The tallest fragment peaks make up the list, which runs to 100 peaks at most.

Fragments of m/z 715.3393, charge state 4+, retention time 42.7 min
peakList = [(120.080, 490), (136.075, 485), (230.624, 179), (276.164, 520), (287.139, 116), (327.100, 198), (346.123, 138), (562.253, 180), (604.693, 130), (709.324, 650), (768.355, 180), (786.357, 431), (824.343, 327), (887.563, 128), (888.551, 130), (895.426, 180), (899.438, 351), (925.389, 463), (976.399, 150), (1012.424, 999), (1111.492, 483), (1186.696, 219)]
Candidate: AASEGELAGILGYTEDAVVSTDFNGDTR - 0.90
Modifications: none | Chemical formula: C121H188N32O48 | Calculated monoisotopic mass: 2857.3254 Da | Source protein: Glyceraldehyde-3-phosphate dehydrogenase (VC_2000, Q9KQJ8) | Position in protein: 262-289
Assigned peaks: y2 (276.164); y5 (562.253); y6 (709.324); y7 (824.343); y8 (925.389); y9 (1012.424); y10 (1111.492); b9 (786.357); b10 (899.438); int(TED) (346.123); immonium F (120.080); immonium Y (136.075)

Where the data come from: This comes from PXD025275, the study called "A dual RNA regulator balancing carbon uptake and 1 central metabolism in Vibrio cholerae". The sample was prepared from Vibrio cholerae O1 biovar El Tor str. N16961. Sample details: material: cell lysate immunoprecipitate; genotype: wild type with SPA-tagged vcdP over-expression plasmid; treatment: anti-FLAG pull-down; medium: LB; time: mid-log phase. Digestion protease: trypsin. Mass spectrometer: Q Exactive Plus. Fragmentation method: HCD.